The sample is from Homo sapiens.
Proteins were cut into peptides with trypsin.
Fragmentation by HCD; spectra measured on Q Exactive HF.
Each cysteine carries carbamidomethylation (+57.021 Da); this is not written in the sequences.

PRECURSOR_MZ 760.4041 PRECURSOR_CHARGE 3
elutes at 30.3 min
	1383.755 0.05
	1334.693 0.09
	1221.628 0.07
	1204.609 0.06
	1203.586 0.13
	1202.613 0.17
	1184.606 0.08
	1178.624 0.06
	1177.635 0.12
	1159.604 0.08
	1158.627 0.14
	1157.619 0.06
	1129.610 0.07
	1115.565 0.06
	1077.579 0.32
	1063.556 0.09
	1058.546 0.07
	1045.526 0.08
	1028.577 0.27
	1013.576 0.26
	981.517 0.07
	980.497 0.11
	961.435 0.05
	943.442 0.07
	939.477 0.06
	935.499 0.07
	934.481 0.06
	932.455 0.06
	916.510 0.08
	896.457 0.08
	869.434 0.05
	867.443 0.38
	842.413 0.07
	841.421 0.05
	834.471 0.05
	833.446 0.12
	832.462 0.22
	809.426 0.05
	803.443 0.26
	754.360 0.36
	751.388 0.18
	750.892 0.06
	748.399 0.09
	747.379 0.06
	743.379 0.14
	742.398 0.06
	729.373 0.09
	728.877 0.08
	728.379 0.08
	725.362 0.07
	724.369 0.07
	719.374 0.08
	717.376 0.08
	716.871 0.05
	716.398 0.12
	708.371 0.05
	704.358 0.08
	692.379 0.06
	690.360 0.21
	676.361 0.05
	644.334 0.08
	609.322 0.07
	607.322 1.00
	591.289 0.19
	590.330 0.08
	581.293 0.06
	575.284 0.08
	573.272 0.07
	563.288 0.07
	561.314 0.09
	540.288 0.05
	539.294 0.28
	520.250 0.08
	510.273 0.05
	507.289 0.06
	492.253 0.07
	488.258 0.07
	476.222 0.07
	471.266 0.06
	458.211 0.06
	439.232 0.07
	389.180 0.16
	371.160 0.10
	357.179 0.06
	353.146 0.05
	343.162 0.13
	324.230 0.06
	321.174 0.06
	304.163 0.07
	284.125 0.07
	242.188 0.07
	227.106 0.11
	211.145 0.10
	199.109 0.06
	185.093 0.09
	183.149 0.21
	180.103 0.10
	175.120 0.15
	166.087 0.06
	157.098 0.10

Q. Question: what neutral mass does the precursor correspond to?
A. By the relation M = (m/z − 1.00728) × 3, M is 2278.190 Da.

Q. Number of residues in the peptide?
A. 21 residues.

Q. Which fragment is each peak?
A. 175.120 -> y1+ +R | 439.232 -> y3+ +YT | 510.273 -> y4+ +A | 607.322 -> y5+ +P | 304.163 -> y5++ | 754.360 -> y6+ +M[Oxidation] | 867.443 -> y7+ +L | 1077.579 -> y9+ +PI | 539.294 -> y9++ | 1221.628 -> y11+ +GS | 724.369 -> y13++ +PE | 841.421 -> y15++ +YA | 242.188 -> b2+ +LK | 832.462 -> b8+ | 1058.546 -> b10+ +PE | 1202.613 -> b12+ +GS | 492.253 -> y4-H2O+ | 690.360 -> y6-CH4SO+ | 803.443 -> y7-CH4SO+ | 1013.576 -> y9-CH4SO+ | 1204.609 -> y11-NH3+ | 750.892 -> y14-H2O++ | 809.426 -> y15-CH4SO++ | 1184.606 -> b12-H2O+ | 284.125 -> internal-PEG | 324.230 -> internal-PIL | 357.179 -> internal-PSTA | 371.160 -> internal-PEGS | 471.266 -> internal-PILM[Oxidation] | 581.293 -> internal-PEGSPI

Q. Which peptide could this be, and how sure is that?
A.
1. LKPSTAYAPEGSPILM[Oxidation]PAYTR	confident

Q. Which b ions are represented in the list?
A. b2, b8, b10 and b12.

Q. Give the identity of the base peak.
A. The m/z 607.322 peak is y5+, meaning the last 5 residues (PAYTR), charge 1+.

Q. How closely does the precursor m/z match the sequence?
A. Theoretical m/z 760.3962; mass error +10.4 ppm.